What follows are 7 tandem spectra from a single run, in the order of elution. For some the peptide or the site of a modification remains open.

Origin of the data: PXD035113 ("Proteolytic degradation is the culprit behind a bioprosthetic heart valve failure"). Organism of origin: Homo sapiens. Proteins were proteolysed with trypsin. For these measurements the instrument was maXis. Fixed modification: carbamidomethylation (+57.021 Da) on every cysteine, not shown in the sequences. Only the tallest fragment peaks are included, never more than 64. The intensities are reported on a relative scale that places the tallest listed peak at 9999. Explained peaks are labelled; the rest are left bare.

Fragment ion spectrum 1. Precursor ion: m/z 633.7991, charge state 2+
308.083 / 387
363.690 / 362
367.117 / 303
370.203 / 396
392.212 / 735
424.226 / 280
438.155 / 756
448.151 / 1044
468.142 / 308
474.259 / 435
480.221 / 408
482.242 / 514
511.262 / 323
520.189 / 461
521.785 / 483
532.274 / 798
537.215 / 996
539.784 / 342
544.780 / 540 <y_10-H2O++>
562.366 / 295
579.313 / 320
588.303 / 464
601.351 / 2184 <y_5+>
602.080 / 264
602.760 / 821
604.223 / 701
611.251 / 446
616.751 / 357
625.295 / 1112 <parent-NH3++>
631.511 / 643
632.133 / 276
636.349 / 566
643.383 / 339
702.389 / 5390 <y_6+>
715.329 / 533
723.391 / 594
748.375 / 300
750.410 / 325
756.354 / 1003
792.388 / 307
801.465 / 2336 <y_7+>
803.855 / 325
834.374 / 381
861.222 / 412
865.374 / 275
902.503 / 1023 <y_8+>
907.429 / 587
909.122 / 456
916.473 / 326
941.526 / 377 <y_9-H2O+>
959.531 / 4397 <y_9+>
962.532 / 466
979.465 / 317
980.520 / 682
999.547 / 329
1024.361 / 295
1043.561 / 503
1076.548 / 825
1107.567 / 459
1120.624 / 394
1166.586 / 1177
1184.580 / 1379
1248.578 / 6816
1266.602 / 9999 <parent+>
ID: CM(ox)GTVTLNQAR [99%]

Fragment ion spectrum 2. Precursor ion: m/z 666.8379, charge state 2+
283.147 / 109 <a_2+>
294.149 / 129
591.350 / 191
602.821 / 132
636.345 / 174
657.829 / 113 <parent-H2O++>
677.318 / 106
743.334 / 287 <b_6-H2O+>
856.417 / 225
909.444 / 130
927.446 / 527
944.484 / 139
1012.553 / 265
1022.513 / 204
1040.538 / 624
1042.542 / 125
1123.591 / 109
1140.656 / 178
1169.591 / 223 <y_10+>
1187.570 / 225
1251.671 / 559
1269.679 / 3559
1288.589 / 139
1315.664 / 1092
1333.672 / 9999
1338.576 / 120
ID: YFYTSVSRPGR [60%]

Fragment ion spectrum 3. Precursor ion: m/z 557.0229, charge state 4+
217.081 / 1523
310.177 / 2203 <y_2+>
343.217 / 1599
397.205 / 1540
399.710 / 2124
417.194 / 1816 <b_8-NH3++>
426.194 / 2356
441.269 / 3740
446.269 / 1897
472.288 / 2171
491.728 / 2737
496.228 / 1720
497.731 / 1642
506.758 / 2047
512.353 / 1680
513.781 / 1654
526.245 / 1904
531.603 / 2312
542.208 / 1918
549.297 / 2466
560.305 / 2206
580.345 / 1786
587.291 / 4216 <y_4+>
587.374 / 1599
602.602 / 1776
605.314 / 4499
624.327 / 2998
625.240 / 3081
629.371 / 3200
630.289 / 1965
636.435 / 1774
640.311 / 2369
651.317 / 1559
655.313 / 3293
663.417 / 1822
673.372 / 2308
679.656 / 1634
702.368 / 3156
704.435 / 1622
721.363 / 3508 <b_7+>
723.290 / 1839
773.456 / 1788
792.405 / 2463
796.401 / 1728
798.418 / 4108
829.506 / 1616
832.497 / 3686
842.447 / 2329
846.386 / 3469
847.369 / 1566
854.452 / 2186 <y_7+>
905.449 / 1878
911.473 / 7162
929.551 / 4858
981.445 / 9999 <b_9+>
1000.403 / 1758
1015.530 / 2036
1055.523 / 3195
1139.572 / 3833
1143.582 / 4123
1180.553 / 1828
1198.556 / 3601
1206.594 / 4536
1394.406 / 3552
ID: KPDVSHGEMVSGFGPIYNYK [90%]

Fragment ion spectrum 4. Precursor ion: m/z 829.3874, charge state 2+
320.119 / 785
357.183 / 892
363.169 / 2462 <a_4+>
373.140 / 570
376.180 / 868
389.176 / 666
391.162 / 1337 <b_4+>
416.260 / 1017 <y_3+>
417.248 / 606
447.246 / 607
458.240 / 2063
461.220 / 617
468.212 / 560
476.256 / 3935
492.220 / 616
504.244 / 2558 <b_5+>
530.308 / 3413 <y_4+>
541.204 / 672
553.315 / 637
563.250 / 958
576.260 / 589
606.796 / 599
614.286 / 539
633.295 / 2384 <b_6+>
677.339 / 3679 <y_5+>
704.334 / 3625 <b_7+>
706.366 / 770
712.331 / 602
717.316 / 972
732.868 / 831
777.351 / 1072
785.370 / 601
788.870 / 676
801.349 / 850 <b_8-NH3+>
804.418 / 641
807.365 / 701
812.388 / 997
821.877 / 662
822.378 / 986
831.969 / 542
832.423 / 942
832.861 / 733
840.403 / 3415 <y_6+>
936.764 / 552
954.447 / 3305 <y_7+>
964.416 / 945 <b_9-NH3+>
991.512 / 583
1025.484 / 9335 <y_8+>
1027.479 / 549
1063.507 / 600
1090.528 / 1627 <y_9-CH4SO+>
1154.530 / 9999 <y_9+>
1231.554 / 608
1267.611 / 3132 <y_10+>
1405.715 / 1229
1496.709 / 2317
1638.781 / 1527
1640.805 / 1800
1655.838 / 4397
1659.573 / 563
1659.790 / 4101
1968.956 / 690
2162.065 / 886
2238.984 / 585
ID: AGDFLEANYM(ox)NLQR [99%]

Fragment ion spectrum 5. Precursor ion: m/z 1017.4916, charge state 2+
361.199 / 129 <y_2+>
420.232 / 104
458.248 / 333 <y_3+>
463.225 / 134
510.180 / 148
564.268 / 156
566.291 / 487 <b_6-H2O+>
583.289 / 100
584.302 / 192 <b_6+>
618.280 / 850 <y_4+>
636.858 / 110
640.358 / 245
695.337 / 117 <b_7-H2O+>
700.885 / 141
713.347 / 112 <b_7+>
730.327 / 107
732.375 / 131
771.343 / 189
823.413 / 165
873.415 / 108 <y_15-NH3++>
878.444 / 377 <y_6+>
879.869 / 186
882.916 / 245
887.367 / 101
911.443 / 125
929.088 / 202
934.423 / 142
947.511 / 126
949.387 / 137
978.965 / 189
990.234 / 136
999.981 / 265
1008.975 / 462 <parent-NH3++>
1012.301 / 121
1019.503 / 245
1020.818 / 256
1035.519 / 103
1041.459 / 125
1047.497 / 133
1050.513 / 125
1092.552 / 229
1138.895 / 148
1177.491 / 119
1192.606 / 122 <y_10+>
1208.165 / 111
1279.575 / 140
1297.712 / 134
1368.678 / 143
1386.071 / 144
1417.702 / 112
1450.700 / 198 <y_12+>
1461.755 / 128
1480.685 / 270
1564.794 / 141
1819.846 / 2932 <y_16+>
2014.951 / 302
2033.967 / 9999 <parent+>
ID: TLGPSQEETGGVFLCPWR [90%]

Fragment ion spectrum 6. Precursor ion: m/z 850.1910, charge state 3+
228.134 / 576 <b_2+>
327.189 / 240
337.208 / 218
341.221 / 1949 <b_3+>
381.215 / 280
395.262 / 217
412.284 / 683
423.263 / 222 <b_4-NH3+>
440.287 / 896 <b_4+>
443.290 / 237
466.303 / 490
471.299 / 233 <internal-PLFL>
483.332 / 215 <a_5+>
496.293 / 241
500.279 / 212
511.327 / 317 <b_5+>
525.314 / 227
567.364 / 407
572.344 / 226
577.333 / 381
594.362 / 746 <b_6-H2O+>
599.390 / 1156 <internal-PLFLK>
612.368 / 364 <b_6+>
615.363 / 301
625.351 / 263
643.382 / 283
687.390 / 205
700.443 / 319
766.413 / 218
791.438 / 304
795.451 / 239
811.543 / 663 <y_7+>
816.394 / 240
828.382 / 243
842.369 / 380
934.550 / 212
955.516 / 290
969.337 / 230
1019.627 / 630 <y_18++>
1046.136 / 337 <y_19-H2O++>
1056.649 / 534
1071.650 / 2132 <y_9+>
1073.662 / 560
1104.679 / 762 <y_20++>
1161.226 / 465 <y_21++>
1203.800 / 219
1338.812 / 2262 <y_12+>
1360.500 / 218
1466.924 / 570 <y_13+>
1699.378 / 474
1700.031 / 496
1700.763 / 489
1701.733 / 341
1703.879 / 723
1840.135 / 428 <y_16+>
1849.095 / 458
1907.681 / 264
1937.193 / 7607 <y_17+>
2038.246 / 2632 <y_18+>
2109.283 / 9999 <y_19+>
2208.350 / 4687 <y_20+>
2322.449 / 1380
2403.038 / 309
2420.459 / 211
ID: LNLVATPLFLKPGIPYPIKVQVK [90%]

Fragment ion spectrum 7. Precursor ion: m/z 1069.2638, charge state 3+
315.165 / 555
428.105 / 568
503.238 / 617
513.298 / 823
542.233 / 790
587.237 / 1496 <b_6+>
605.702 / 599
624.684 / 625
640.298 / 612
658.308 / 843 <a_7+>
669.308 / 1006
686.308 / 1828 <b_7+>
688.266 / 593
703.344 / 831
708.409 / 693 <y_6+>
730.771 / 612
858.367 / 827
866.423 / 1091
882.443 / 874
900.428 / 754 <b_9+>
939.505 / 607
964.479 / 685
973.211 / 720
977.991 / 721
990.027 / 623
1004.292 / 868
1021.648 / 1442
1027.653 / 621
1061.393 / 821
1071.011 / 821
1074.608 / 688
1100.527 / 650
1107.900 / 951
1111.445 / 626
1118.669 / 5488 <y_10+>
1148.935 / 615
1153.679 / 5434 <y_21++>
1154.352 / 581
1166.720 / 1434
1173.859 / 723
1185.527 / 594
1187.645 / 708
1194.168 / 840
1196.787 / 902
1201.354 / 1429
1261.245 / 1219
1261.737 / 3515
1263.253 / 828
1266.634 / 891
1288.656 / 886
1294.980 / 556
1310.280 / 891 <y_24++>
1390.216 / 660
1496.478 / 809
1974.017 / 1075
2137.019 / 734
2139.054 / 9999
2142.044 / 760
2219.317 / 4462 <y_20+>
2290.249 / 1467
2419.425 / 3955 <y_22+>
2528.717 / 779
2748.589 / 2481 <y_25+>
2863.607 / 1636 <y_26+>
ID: GGVEDEVTLSAYITIALLEIPLTVTHPVVR [90%]